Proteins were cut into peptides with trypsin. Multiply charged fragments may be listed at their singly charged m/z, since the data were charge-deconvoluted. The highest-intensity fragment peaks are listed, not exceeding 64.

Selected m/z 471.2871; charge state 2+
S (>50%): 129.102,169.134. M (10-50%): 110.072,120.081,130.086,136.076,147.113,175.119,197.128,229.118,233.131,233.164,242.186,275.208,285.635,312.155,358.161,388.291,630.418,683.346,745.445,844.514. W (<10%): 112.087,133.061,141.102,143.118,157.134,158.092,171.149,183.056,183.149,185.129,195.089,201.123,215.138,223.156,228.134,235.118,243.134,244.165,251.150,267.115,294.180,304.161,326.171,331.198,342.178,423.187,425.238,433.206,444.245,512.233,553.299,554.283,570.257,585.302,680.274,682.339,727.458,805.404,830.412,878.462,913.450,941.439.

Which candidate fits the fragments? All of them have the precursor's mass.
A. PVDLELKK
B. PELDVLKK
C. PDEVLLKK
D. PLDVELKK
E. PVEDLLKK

The peptide is PVDLELKK (A). Match counts for b and y ions: 10 for A, 5 for B, 5 for C, 7 for D and 8 for E.

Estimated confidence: 0.99
Explained peaks:
* 129.102 = y(1)-H2O
* 130.086 = y(1)-NH3
* 147.113 = y(1)
* 169.134 = a(2)
* 197.128 = b(2)
* 275.208 = y(2)
* 312.155 = b(3)
* 358.161 = int DLE
* 388.291 = y(3)
* 425.238 = b(4)
* 554.283 = b(5)
* 630.418 = y(5)
* 745.445 = y(6)
* 844.514 = y(7)